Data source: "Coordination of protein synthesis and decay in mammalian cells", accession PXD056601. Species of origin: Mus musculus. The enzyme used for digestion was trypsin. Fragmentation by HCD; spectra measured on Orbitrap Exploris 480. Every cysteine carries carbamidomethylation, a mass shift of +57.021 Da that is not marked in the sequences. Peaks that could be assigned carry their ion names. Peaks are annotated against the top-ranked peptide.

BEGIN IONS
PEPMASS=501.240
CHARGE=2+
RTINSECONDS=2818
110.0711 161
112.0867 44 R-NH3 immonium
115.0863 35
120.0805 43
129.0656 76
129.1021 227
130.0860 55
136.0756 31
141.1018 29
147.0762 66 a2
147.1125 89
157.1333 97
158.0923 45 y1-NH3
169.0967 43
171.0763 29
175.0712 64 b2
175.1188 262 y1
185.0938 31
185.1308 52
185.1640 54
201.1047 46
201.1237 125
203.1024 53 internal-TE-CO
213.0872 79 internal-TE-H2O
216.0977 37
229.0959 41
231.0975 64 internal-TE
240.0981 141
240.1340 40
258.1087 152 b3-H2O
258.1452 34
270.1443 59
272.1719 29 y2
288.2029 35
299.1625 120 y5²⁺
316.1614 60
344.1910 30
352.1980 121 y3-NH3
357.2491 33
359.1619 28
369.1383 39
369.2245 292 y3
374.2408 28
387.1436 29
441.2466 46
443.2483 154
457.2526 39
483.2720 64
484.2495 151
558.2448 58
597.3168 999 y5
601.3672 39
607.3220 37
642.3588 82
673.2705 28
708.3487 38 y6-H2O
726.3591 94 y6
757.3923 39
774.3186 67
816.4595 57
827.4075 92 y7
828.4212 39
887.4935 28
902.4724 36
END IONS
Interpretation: SSTEPMPPR
Match confidence: 0.99
PTMs: none
Elemental formula: C41H68N12O15S
Share of listed intensity explained: 48%
Backbone bonds with an ion: 6 of 8
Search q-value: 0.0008
Protein match: Endosialin (Cd248, Q91V98)
Location: 744-752
Observed mass: 1000.465 Da
Residues the ladder does not order: P5-M6
Likely interfering peptide: LASQVQVQK (2+), giving y1 147.1125, y3 374.2408, y5 601.3672, y7 816.4595, y8 887.4935